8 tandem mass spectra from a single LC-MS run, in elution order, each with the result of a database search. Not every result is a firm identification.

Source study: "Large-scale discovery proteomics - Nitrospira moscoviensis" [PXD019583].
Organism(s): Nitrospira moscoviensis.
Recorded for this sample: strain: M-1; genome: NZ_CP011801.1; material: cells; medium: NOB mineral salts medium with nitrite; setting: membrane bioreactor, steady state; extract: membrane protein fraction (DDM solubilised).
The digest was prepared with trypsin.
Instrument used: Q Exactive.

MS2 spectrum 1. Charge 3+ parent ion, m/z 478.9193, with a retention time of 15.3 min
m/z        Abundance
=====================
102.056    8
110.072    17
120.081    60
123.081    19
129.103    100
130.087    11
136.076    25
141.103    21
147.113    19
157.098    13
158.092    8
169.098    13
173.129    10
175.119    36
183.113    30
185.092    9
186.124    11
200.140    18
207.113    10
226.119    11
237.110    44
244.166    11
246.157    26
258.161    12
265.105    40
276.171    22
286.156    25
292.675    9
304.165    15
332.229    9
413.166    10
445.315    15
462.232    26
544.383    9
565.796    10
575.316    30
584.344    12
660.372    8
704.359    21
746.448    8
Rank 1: no reliable match

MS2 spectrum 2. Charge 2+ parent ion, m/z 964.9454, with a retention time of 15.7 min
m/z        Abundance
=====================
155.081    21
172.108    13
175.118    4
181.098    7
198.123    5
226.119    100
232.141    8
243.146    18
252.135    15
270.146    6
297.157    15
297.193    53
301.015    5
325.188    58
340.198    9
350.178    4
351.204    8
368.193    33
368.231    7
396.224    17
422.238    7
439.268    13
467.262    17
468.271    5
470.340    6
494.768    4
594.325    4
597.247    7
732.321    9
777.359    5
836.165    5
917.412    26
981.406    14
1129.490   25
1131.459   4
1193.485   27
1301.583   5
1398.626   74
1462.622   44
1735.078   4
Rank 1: AAPGAVPTAPDGM(ox)NASGSEGR 0.90
Marked peaks:
int APG	226.119
y15-CH4SO	1398.626
int PGAV	325.188
y15	1462.622
b5	368.193
y12	1193.485
y10-CH4SO	917.412
y12-CH4SO	1129.490
b6	467.262
b4	297.157
int PTA-H2O	252.135
y10	981.406
a6	439.268
a5	340.198
y2	232.141
int PGAVP	422.238
y12^2	597.247
int PTA	270.146
y1	175.118
b5-H2O	350.178

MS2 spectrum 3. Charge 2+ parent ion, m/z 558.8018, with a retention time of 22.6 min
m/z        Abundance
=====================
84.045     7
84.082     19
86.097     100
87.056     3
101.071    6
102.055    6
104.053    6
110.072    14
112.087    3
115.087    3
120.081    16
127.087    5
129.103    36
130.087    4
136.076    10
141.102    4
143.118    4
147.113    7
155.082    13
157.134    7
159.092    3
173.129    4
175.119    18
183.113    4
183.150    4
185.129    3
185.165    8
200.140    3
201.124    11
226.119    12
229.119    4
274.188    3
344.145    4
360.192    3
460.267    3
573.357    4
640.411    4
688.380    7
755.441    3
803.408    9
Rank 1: LSLDDIERR 0.60; else none of these 0.40
Marked peaks:
L/I immonium	86.097
y1	175.119
b2	201.124
y6	803.408
y5	688.380
E-H2O immonium	84.045
E immonium	102.055
y4	573.357
a2	173.129
b2-H2O	183.113
int LD	229.119
y3	460.267
R-NH3 immonium	112.087

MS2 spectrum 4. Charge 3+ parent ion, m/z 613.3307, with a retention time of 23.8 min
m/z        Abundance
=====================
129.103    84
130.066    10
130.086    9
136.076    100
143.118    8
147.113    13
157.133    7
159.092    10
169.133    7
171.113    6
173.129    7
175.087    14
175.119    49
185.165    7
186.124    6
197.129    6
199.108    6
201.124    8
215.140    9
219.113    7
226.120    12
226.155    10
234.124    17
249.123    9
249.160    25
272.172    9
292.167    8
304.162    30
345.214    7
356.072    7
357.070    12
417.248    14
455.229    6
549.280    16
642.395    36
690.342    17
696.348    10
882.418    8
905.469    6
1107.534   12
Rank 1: EFGYKNVMQVPKLER 0.90
Marked peaks:
Y immonium	136.076
y1	175.119
y5	642.395
y2	304.162
y3	417.248
a2	249.123

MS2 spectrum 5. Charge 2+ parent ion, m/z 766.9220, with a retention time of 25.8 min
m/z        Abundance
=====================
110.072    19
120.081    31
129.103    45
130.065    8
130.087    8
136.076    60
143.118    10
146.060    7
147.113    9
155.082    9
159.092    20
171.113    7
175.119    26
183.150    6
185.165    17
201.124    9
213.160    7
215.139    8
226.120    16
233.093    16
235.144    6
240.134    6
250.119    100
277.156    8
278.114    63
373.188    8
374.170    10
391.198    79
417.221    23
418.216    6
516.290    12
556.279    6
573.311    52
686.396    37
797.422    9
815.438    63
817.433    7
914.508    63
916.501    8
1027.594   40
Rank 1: no peptide assigned

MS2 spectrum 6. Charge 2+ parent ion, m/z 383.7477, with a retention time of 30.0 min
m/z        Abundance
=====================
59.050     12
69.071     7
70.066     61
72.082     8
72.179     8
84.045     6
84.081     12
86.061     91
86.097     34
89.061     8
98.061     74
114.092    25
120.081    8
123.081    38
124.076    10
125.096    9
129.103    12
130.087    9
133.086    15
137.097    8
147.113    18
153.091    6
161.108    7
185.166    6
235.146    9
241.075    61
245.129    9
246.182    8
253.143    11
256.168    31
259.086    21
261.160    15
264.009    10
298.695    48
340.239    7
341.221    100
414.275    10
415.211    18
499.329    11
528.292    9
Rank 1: none found

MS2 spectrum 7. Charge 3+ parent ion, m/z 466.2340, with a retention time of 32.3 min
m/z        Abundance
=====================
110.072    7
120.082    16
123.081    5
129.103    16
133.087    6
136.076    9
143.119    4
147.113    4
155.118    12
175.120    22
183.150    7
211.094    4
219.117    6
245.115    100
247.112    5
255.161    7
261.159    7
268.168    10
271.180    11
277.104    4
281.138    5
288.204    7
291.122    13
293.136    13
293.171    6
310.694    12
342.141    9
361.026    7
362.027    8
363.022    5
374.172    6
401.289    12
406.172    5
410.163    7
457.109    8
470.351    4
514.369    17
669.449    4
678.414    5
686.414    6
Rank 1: not identified

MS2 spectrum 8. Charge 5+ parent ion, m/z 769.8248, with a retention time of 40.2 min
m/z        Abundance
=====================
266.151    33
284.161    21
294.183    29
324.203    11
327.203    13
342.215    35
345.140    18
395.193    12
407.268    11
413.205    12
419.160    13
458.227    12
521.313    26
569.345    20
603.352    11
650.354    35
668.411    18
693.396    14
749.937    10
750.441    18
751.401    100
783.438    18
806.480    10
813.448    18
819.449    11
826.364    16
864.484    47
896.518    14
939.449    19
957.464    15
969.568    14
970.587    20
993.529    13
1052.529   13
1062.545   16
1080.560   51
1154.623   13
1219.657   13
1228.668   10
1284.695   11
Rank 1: unassigned